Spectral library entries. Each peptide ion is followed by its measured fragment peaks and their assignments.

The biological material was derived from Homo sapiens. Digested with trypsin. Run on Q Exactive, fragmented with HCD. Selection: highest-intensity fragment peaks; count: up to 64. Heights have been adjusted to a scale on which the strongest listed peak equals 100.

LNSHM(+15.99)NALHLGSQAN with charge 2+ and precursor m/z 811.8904
133.060 ; intensité 7 = y1
228.134 ; intensité 11 = b2
273.119 ; intensité 11 = internal GSQ
332.155 ; intensité 11 = y3
344.156 ; intensité 20 = internal GSQA
419.186 ; intensité 7 = y4
424.229 ; intensité 15 = a4
452.224 ; intensité 24 = b4
457.236 ; intensité 10
459.181 ; intensité 8 = y5-NH3
476.210 ; intensité 18 = y5
517.746 ; intensité 11 = b9^2
574.286 ; intensité 12 = b10^2
589.290 ; intensité 29 = y6
599.260 ; intensité 12 = b5
602.795 ; intensité 7 = b11^2
623.310 ; intensité 8
632.299 ; intensité 12
646.308 ; intensité 20 = b12^2
654.809 ; intensité 24 = y12^2
666.329 ; intensité 9
678.337 ; intensité 12
689.314 ; intensité 8 = y13-H2O^2
689.809 ; intensité 8 = y13-NH3^2
696.343 ; intensité 13
698.319 ; intensité 22 = y13^2
701.335 ; intensité 23 = b13-H2O^2
701.833 ; intensité 28 = b13-NH3^2
705.347 ; intensité 8
710.336 ; intensité 47 = b13^2
713.857 ; intensité 24
720.335 ; intensité 8 = b7-CH4SO
726.351 ; intensité 36 = y7
732.364 ; intensité 9
737.345 ; intensité 10 = b14-NH3^2
745.856 ; intensité 73 = b14^2
746.844 ; intensité 13 = y14-NH3^2
755.352 ; intensité 11 = y14^2
755.851 ; intensité 11 = y14^2 iso1
760.822 ; intensité 9
762.370 ; intensité 8
762.862 ; intensité 8
770.882 ; intensité 9
771.373 ; intensité 37
779.884 ; intensité 96 = precursor-CH4SO^2
784.335 ; intensité 17 = b7
794.363 ; intensité 11
794.862 ; intensité 17
802.882 ; intensité 19 = precursor-H2O^2
803.372 ; intensité 100 = precursor-NH3^2
833.422 ; intensité 11 = b8-CH4SO
839.429 ; intensité 19 = y8
897.424 ; intensité 26 = b8
910.470 ; intensité 10 = y9
970.482 ; intensité 12 = b9-CH4SO
1006.482 ; intensité 10 = a9
1024.513 ; intensité 14 = y10
1034.480 ; intensité 34 = b9
1083.566 ; intensité 8 = b10-CH4SO
1107.549 ; intensité 12 = y11-CH4SO
1147.564 ; intensité 26 = b10
1171.551 ; intensité 21 = y11
1204.597 ; intensité 11 = b11
1291.622 ; intensité 8 = b12
Conf.: very strong

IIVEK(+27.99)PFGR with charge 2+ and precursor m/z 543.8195
83.049 ; intensité 4
86.097 ; intensité 69 = immonium L/I
87.044 ; intensité 25
87.050 ; intensité 1
89.060 ; intensité 82
95.049 ; intensité 3
96.971 ; intensité 2
99.044 ; intensité 28
107.070 ; intensité 3
111.044 ; intensité 19
112.075 ; intensité 3
117.091 ; intensité 2
125.059 ; intensité 8
129.054 ; intensité 3
129.102 ; intensité 2
131.070 ; intensité 8
133.085 ; intensité 80
137.059 ; intensité 3
151.096 ; intensité 6
155.057 ; intensité 2
155.069 ; intensité 31
173.080 ; intensité 9
175.095 ; intensité 6
175.118 ; intensité 2 = y1
177.111 ; intensité 18
185.164 ; intensité 4 = internal IV-CO
195.122 ; intensité 4
199.096 ; intensité 8
199.180 ; intensité 78 = a2
201.123 ; intensité 3 = internal VE-CO
213.111 ; intensité 1
213.158 ; intensité 3 = internal IV
217.105 ; intensité 3
221.138 ; intensité 2
227.174 ; intensité 46 = b2
229.118 ; intensité 6 = internal VE
232.139 ; intensité 2 = y2
239.148 ; intensité 3
243.121 ; intensité 5
246.144 ; intensité 3
261.132 ; intensité 5
268.128 ; intensité 2 = internal EK(+27.99)-H2O
283.173 ; intensité 2
286.139 ; intensité 1 = internal EK(+27.99)
287.147 ; intensité 3
305.158 ; intensité 11
316.678 ; intensité 4 = y5^2
326.241 ; intensité 5 = b3
331.173 ; intensité 2
343.184 ; intensité 2
349.185 ; intensité 2
367.196 ; intensité 2 = internal VEK(+27.99)-H2O
381.199 ; intensité 3 = y6^2
385.207 ; intensité 8 = internal VEK(+27.99)
430.732 ; intensité 10 = y7^2
459.233 ; intensité 3 = y4-NH3
476.259 ; intensité 35 = y4
498.291 ; intensité 2 = internal IVEK(+27.99)
499.273 ; intensité 3
632.348 ; intensité 24 = y5
743.378 ; intensité 3 = y6-H2O
761.389 ; intensité 37 = y6
860.457 ; intensité 100 = y7
973.543 ; intensité 8 = y8
Conf.: strong

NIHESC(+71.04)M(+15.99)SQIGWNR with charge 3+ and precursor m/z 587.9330
129.102 ; intensité 47
136.075 ; intensité 19
147.112 ; intensité 24
175.118 ; intensité 31 = y1
182.128 ; intensité 17
183.112 ; intensité 13
200.139 ; intensité 18 = a2
216.096 ; intensité 13
228.133 ; intensité 14 = b2
246.180 ; intensité 27
251.149 ; intensité 9
265.081 ; intensité 10
272.170 ; intensité 19
289.161 ; intensité 19 = y2
342.201 ; intensité 20
361.208 ; intensité 13
365.191 ; intensité 9 = b3
399.165 ; intensité 11
407.197 ; intensité 10
424.228 ; intensité 10
430.241 ; intensité 10
441.729 ; intensité 24
452.223 ; intensité 11
475.241 ; intensité 12 = y3
483.912 ; intensité 9
487.761 ; intensité 9
488.256 ; intensité 9
494.234 ; intensité 9 = b4
509.234 ; intensité 13
509.745 ; intensité 22
512.586 ; intensité 11
512.918 ; intensité 12
531.279 ; intensité 9
532.260 ; intensité 100 = y4
548.259 ; intensité 13
550.603 ; intensité 11
550.935 ; intensité 13
566.289 ; intensité 9
566.618 ; intensité 25
569.339 ; intensité 42
575.287 ; intensité 11
578.816 ; intensité 13
579.301 ; intensité 11
581.265 ; intensité 10 = b5
582.290 ; intensité 12
582.617 ; intensité 16
605.938 ; intensité 9
609.333 ; intensité 28
615.281 ; intensité 9
632.308 ; intensité 97
645.343 ; intensité 57 = y5
650.283 ; intensité 9
656.327 ; intensité 15
684.360 ; intensité 11
722.416 ; intensité 20
724.853 ; intensité 9
745.391 ; intensité 66
768.365 ; intensité 15
769.352 ; intensité 10
773.398 ; intensité 12 = y6
799.403 ; intensité 16
860.442 ; intensité 13 = y7
881.419 ; intensité 20
882.445 ; intensité 28
Conf.: strong

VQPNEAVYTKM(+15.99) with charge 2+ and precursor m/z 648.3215
110.071 ; intensité 12
117.102 ; intensité 53
127.086 ; intensité 19
129.102 ; intensité 21
136.075 ; intensité 6 = immonium Y
155.081 ; intensité 19
166.053 ; intensité 17 = y1
175.118 ; intensité 32
178.052 ; intensité 8
194.080 ; intensité 11
200.139 ; intensité 17 = a2
211.107 ; intensité 48 = b2-NH3
212.102 ; intensité 18 = internal PN
228.133 ; intensité 98 = b2
230.149 ; intensité 5 = y2-CH4SO
238.117 ; intensité 12
256.129 ; intensité 14
289.162 ; intensité 5
294.147 ; intensité 7 = y2
303.212 ; intensité 62
335.144 ; intensité 5
341.143 ; intensité 16 = internal PNE
367.159 ; intensité 7
385.169 ; intensité 11
395.194 ; intensité 11 = y3
412.181 ; intensité 10 = internal PNEA
422.173 ; intensité 7
424.229 ; intensité 5
452.224 ; intensité 6
511.251 ; intensité 15 = internal PNEAV
525.752 ; intensité 5 = y9-H2O^2
526.244 ; intensité 6 = y9-NH3^2
534.752 ; intensité 76 = y9^2
541.219 ; intensité 5
558.257 ; intensité 27 = y4
562.735 ; intensité 9
571.746 ; intensité 6
590.275 ; intensité 5 = y10-NH3^2
591.680 ; intensité 22
597.278 ; intensité 9
604.280 ; intensité 9
620.264 ; intensité 7
621.308 ; intensité 5
631.290 ; intensité 12
632.313 ; intensité 45
639.778 ; intensité 15
657.322 ; intensité 11 = y5
674.309 ; intensité 5 = internal PNEAVY
726.323 ; intensité 8
728.356 ; intensité 9 = y6
745.381 ; intensité 6
757.338 ; intensité 5
841.355 ; intensité 22
857.396 ; intensité 10 = y7
903.449 ; intensité 10
912.385 ; intensité 25
971.439 ; intensité 6 = y8
994.336 ; intensité 7
1004.498 ; intensité 27 = y9-CH4SO
1023.427 ; intensité 5
1041.420 ; intensité 12
1068.500 ; intensité 100 = y9
1142.468 ; intensité 12
1143.494 ; intensité 7
Conf.: very strong

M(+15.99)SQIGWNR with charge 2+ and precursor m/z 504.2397
70.029 ; intensité 4
70.066 ; intensité 5
72.081 ; intensité 4
74.061 ; intensité 9
84.045 ; intensité 9 = immonium Q-NH3
86.097 ; intensité 19 = immonium L/I
87.056 ; intensité 4 = immonium N
89.060 ; intensité 2
98.060 ; intensité 4
101.071 ; intensité 27 = immonium Q
105.066 ; intensité 5
110.071 ; intensité 16
120.047 ; intensité 2 = a1
129.065 ; intensité 2
143.081 ; intensité 5
153.065 ; intensité 3
166.053 ; intensité 3
171.076 ; intensité 6 = b2-CH4SO
175.118 ; intensité 12 = y1
178.053 ; intensité 3
190.053 ; intensité 5
198.087 ; intensité 4 = internal SQ-H2O
207.079 ; intensité 15 = a2
210.024 ; intensité 4
216.097 ; intensité 3 = internal SQ
226.081 ; intensité 3
235.074 ; intensité 23 = b2
252.100 ; intensité 3
254.076 ; intensité 4
271.102 ; intensité 3
272.133 ; intensité 3 = y2-NH3
281.123 ; intensité 4
289.161 ; intensité 17 = y2
294.143 ; intensité 2
299.134 ; intensité 7 = b3-CH4SO
311.171 ; intensité 4
322.140 ; intensité 3
339.165 ; intensité 6
345.122 ; intensité 6 = b3-H2O
363.132 ; intensité 33 = b3
367.163 ; intensité 3
378.200 ; intensité 7
398.689 ; intensité 6
421.714 ; intensité 7 = y7-H2O^2
444.232 ; intensité 2
448.222 ; intensité 5 = a4
463.235 ; intensité 4
463.728 ; intensité 5
472.241 ; intensité 10 = precursor-CH4SO^2
475.240 ; intensité 11 = y3
476.220 ; intensité 5 = b4
487.229 ; intensité 3
495.231 ; intensité 8 = precursor-H2O^2
500.354 ; intensité 2
515.235 ; intensité 4
532.261 ; intensité 100 = y4
645.344 ; intensité 62 = y5
756.377 ; intensité 10 = y6-NH3
773.403 ; intensité 30 = y6
842.418 ; intensité 2 = y7-H2O
843.407 ; intensité 2 = y7-NH3
853.389 ; intensité 2
860.434 ; intensité 22 = y7
870.413 ; intensité 14
Conf.: very strong

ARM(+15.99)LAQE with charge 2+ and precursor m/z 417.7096
60.045 ; intensité 3
70.066 ; intensité 6
72.081 ; intensité 100
84.045 ; intensité 14 = immonium E-H2O
84.081 ; intensité 3
86.097 ; intensité 16 = immonium L/I
87.055 ; intensité 13
101.071 ; intensité 16 = immonium Q
102.055 ; intensité 9 = immonium E
110.071 ; intensité 2
129.102 ; intensité 2
130.049 ; intensité 7 = y1-H2O
136.075 ; intensité 3
141.102 ; intensité 2
148.060 ; intensité 30 = y1
155.080 ; intensité 2
159.112 ; intensité 20
175.118 ; intensité 5
187.107 ; intensité 19
200.102 ; intensité 3
201.122 ; intensité 2
202.081 ; intensité 4
213.086 ; intensité 2
230.638 ; intensité 13
241.081 ; intensité 11
257.643 ; intensité 2
258.108 ; intensité 10 = y2-H2O
258.167 ; intensité 4
259.090 ; intensité 15 = y2-NH3
266.156 ; intensité 23
274.156 ; intensité 2
275.157 ; intensité 5
276.118 ; intensité 5 = y2
276.165 ; intensité 5
280.154 ; intensité 6 = b5^2
288.666 ; intensité 3
303.152 ; intensité 4
315.665 ; intensité 3
328.196 ; intensité 11
330.128 ; intensité 3 = y3-NH3
367.691 ; intensité 2
375.179 ; intensité 4 = b3
389.249 ; intensité 3
402.244 ; intensité 2
446.271 ; intensité 14
460.268 ; intensité 5 = a4
467.310 ; intensité 3
488.263 ; intensité 18 = b4
495.302 ; intensité 11 = b5-CH4SO
531.306 ; intensité 8 = a5
533.301 ; intensité 21
559.300 ; intensité 39 = b5
595.366 ; intensité 2
611.326 ; intensité 2
623.358 ; intensité 9 = b6-CH4SO
630.315 ; intensité 3
647.344 ; intensité 37
659.362 ; intensité 2 = a6
687.357 ; intensité 13 = b6
699.342 ; intensité 2
716.364 ; intensité 4
717.350 ; intensité 9
734.374 ; intensité 39
745.352 ; intensité 2
Conf.: strong